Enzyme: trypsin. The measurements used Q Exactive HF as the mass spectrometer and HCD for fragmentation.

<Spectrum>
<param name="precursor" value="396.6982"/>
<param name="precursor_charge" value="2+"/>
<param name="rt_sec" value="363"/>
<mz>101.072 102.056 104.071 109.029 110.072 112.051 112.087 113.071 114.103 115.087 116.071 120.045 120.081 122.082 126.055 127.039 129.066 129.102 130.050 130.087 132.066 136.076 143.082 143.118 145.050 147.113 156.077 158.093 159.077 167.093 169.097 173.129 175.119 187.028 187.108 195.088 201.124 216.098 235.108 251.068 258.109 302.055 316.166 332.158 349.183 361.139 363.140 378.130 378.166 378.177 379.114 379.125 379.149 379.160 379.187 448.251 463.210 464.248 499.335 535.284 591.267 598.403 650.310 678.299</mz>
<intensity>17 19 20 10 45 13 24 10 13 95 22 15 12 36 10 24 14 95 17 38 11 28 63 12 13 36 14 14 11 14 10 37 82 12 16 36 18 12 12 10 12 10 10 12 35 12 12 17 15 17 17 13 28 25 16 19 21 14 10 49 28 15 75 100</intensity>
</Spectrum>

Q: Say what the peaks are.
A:
- 175.119: y(1)
- 349.183: y(3)
- 448.251: y(4)
- 535.284: y(5)
- 650.310: y(6)
- 143.082: b(2)
- 258.109: b(3)
- 158.093: y(1)-NH3
- 332.158: y(3)-NH3
- 115.087: a(2)
- 112.087: R-NH3 immonium

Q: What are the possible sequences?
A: {"AADSVSSR": "98%"}